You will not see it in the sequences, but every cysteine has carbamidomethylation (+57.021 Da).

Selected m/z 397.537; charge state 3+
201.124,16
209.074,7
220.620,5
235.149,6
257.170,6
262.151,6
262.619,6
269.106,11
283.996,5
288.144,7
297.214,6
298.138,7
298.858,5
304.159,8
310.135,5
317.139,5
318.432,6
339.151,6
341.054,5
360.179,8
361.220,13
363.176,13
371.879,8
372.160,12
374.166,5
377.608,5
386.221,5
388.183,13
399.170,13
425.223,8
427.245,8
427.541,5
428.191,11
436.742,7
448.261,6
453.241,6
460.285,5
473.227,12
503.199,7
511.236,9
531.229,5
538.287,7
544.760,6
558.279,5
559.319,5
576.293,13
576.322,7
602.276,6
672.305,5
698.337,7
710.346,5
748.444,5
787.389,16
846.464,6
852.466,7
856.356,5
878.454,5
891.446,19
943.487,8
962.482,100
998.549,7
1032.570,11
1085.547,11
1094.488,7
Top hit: DLACRDVVSR
Match probability: 0.99
Molecular formula: C47H83N17O17S
Calculated mass: 1189.5874 Da
Share of listed intensity explained: 32%
Cleavages seen: 6 of 9
Species: Saccharomyces cerevisiae
Neutral mass: 1189.589 Da
Interpreted peaks: 262.151 [y2], 361.220 [y3], 460.285 [y4], 891.446 [y7], 962.482 [y8], 538.287 [y9^2], 473.227 [y8-17^2], 201.124 [a2], 503.199 [int ACRD]

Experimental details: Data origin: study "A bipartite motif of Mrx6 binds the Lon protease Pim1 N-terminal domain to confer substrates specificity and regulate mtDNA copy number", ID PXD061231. This sample is of Saccharomyces cerevisiae origin. The study asks how the Pet20-domain protein Mrx6, with Pet20 and Mam33, regulates mitochondrial DNA copy number in budding yeast through the Lon protease Pim1. Mitochondrial proteomes and immunoprecipitates from wild-type and mutant strains were analysed by LC-MS/MS to find proteins stabilised when the Mrx6-Pim1 interaction is lost. The peptides come from proteins digested with trypsin. These spectra were measured on impact II. Processing: isotope clusters collapsed and converted to charge 1; other peaks left as measured.